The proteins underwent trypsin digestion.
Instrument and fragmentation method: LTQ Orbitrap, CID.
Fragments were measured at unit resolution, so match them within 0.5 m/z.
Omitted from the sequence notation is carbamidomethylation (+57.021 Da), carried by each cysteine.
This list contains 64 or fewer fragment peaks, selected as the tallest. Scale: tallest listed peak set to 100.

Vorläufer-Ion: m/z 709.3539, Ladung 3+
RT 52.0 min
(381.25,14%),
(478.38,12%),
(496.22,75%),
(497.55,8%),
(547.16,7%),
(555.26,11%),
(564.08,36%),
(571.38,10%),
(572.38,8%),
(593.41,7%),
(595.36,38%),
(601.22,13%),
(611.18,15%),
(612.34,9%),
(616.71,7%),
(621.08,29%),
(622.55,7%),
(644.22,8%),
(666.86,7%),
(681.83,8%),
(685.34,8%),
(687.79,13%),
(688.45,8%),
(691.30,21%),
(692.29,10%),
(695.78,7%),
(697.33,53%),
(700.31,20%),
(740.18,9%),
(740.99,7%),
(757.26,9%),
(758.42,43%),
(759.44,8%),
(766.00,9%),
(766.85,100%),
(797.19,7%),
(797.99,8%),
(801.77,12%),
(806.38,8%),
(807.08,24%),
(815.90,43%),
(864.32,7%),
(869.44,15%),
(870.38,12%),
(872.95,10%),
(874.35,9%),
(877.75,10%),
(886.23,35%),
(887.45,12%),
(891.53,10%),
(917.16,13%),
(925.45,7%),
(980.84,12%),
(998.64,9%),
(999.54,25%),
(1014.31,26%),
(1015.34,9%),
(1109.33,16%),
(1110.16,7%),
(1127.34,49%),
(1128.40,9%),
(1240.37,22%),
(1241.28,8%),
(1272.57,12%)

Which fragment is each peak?
381.25 (y3 +SM[Oxidation]K) | 496.22 (y4 +D) | 595.36 (y5 +V) | 758.42 (y6 +Y) | 886.23 (y7 +Q) | 806.38 (y14++) | 891.53 (y16++ +GI) | 1014.31 (b10) | 1127.34 (b11 +L) | 564.08 (b11++) | 621.08 (b12++ +I) | 685.34 (b13++ +Q) | 766.85 (b14++ +Y) | 815.90 (b15++ +V) | 917.16 (b17++ +DS) | 869.44 (y7-NH3) | 925.45 (b9-H2O) | 555.26 (b11-H2O++) | 999.54 (y8 or y18++) | 759.44 (y6 13C) | 1015.34 (b10 13C) | 1128.40 (b11 13C)

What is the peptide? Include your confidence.
QDTGIIDAEALIQYVDSM[Oxidation]K (99%)

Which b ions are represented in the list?
b10, b11, b12, b13, b14, b15 and b17.